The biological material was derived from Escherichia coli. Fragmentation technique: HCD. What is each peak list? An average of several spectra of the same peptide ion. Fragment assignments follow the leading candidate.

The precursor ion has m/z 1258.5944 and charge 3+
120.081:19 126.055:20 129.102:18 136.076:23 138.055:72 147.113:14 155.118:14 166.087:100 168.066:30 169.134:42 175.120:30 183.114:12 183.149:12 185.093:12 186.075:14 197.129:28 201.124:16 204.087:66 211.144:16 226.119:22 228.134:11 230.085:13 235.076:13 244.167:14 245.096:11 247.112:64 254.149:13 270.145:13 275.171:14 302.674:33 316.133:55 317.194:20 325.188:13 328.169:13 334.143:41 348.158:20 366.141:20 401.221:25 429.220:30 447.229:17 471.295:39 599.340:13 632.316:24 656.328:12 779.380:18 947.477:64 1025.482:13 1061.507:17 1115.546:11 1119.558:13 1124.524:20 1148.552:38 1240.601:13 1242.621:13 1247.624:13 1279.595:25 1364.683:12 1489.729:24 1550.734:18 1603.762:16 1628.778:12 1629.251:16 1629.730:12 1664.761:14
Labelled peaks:
y1 +R: 175.120
y3 +AA: 317.194
y5 +WE: 632.316
y6 +F: 779.380
y8 +PA: 947.477
y10 +SN: 1148.552
y11 +M: 1279.595
y13 +PL: 1489.729
y14 +N: 1603.762
y29²⁺: 1628.778
b2 +VM[Oxidation]: 247.112
b3 +S: 334.143
b4 +I: 447.229
b2-CH4SO: 183.114
b3-CH4SO: 270.145
b3-H2O: 316.133
b4-H2O: 429.220
NPL internal: 325.188
M[Oxidation]SI internal: 348.158
TGNK internal: 401.221
imm(F): 120.081
imm(Y): 136.076
Matches: {"VM[Oxidation]SIASAEQNYLAFNTGNKDNPLMSNPAFWEAAR": 0.90}
Modified residues: oxidation on M2; Chemical formula: C165H249N45O53S2; Monoisotopic mass: 3772.7614 Da; Explained intensity: 40%